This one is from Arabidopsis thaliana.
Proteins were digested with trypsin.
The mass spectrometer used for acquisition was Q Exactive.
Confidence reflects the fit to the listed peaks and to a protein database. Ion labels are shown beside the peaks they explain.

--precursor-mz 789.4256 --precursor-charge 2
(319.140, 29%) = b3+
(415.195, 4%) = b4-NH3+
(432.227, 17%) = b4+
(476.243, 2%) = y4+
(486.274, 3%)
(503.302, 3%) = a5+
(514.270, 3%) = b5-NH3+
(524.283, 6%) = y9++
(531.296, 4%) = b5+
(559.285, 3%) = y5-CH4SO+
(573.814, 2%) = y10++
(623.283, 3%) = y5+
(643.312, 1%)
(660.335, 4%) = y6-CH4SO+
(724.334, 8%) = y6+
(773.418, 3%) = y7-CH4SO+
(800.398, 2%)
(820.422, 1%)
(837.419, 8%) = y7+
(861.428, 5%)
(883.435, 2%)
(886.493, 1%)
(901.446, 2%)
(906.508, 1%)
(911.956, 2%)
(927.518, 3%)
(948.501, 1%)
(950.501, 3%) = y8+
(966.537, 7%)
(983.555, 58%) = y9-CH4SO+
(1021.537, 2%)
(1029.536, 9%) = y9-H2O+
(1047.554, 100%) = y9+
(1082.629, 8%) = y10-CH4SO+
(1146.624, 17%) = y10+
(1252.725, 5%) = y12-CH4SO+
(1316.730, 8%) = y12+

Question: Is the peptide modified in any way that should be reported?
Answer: Yes, it is modified: oxidation on M10.

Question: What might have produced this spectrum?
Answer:
* NFGLVPLLTM[Oxidation]NNTK, 99%

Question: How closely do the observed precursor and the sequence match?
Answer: The computed m/z is 789.4214; the error is therefore +5.3 ppm.